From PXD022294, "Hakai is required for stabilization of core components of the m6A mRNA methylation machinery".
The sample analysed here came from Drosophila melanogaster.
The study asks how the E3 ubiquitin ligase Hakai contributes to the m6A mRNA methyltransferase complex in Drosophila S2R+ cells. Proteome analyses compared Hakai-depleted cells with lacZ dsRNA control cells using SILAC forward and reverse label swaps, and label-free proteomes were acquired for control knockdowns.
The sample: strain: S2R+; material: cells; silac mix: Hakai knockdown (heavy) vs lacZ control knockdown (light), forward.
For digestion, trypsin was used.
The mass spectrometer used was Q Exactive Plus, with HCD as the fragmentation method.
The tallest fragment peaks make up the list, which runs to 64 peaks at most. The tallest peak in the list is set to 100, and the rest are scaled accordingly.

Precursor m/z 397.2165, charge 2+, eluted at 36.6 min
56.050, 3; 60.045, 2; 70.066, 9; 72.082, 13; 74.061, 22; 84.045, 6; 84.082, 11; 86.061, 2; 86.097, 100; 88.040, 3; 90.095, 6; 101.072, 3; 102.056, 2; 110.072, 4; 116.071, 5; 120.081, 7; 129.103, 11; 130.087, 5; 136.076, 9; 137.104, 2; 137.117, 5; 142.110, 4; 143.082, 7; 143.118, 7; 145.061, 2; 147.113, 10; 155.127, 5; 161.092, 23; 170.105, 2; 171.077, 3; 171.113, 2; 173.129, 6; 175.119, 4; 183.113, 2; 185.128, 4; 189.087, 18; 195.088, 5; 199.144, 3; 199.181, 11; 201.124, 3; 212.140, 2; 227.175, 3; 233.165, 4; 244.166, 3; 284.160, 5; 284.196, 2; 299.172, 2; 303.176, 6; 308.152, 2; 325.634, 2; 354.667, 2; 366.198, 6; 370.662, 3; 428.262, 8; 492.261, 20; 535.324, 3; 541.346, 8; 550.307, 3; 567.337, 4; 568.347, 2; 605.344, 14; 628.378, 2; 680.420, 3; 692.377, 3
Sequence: TSLGM(+15.99)LR
Chance of being right: 0.95
Modified residues: oxidation on M5; Theoretical neutral mass: 792.4164 Da; Precursor mass error: +2.6 ppm; Backbone bonds with an ion: 4 of 6; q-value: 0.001; Organism: Drosophila melanogaster; Measured neutral mass: 792.418 Da; Stretches of unproven order: G4-L6
Fragment assignments:
- 60.045: immonium S
- 74.061: a1
- 86.097: immonium L/I
- 143.118: LG-CO internal
- 161.092: a2
- 171.077: b2-H2O
- 171.113: LG internal
- 173.129: SL-CO internal
- 175.119: y1
- 183.113: SL-H2O internal
- 189.087: b2
- 201.124: SL internal
- 284.160: b3-H2O
- 303.176: y5++
- 428.262: y4-CH4SO
- 492.261: y4
- 541.346: y5-CH4SO
- 605.344: y5
- 628.378: y6-CH4SO
- 692.377: y6